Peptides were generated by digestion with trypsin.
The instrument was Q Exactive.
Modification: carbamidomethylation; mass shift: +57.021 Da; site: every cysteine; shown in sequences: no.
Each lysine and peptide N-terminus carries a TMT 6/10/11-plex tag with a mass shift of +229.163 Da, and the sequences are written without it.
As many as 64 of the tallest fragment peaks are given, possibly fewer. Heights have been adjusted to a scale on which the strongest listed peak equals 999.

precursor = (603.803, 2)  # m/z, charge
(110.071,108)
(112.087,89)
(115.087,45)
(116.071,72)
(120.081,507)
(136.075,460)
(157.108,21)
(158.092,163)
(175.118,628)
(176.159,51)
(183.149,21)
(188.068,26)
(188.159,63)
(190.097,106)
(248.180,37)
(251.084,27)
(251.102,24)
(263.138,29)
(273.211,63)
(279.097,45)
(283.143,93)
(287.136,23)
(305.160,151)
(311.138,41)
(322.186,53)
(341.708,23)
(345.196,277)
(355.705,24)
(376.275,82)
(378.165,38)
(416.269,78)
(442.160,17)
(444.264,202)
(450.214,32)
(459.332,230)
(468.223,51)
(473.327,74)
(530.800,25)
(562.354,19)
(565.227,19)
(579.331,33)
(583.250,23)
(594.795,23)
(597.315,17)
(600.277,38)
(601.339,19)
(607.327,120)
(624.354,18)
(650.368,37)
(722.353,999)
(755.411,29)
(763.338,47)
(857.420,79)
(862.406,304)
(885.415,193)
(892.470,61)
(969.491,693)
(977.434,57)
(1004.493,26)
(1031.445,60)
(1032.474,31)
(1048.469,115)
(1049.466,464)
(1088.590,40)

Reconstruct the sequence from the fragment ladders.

Taking the precursor at m/z 603.803 with its charge of 2+, we get a neutral mass of 1205.591 Da.

Start at 19.018 (water plus a proton) and follow the y series from the C-terminus:
y1 175.118: +156.100 = R
y2 322.186: +147.068 = F
y4 600.277: +278.091 = possibly D + Y, or F + M, or M + M(+15.99) (order not shown)
y5 763.338: +163.061 = Y
y6 862.406: +99.068 = V
Mass difference, last y ion to MH+: 344.19 = D with the terminal +229.16

b ladder, starting at 1.007 for a proton, read from the N-terminus:
b1 345.196: +344.189 = D with the terminal +229.16
b2 444.264: +99.068 = V
b3 607.327: +163.063 = Y
b4 722.353: +115.026 = D
b5 885.415: +163.062 = Y
Remaining mass between the last b ion and MH+ - H2O: 303.17 = possibly F + R (order not shown)

The peptide DVYDYFR is the match, with a theoretical mass of 1205.592 Da.

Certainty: very high
What each peak is:
112.087 → immonium R-NH3
120.081 → immonium F
136.075 → immonium Y
157.108 → y1-H2O
158.092 → y1-NH3
175.118 → y1
251.102 → internal YD-CO
263.138 → internal VY
279.097 → internal YD
283.143 → internal YF-CO
305.160 → y2-NH3
311.138 → internal YF
322.186 → y2
345.196 → b1
378.165 → internal VYD
416.269 → a2
442.160 → internal YDY
444.264 → b2
468.223 → y3-NH3
579.331 → a3
583.250 → y4-NH3
594.795 → prec-H2O++
600.277 → y4
607.327 → b3
722.353 → b4
763.338 → y5
857.420 → a5
862.406 → y6
885.415 → b5